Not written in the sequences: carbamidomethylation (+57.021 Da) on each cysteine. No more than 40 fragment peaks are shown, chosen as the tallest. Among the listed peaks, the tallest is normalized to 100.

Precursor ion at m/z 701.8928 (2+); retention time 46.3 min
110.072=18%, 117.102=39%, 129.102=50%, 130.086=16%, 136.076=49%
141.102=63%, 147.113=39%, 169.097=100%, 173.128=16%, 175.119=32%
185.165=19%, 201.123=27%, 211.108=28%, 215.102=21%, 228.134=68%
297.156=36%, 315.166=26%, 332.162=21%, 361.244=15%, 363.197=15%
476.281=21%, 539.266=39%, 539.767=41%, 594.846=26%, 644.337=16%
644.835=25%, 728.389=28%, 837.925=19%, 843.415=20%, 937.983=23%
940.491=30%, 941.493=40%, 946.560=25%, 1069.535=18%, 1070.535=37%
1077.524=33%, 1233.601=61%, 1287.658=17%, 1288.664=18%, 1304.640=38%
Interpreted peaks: y1-H2O 129.102, y1-NH3 130.086, y1 147.113, b2 215.102, y3 361.244, b7-H2O++ 363.197, y11++ 594.846, y9 946.560
Possible peptides:
1. VDLETGKAIDTIK [90%]
Formula: C61H107N15O22
Error: -0.3 ppm
Explained intensity: 16%
Bonds covered: 4 of 12
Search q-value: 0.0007
Protein's organism: Ectocarpus siliculosus
Observed mass: 1401.771 Da
Order taken from the database: V1-D2, L3-E4, T5-D10, T11-I12

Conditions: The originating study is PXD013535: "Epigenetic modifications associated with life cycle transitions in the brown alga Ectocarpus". organism=Ectocarpus siliculosus. Sample details: strain: Ec32; material: histones from isolated nuclei; extract: acid-extracted histones, SDS-PAGE gel band, protease digest. Protease for the digest: trypsin. Instrument used: Q Exactive HF-X. Fragmentation used: HCD.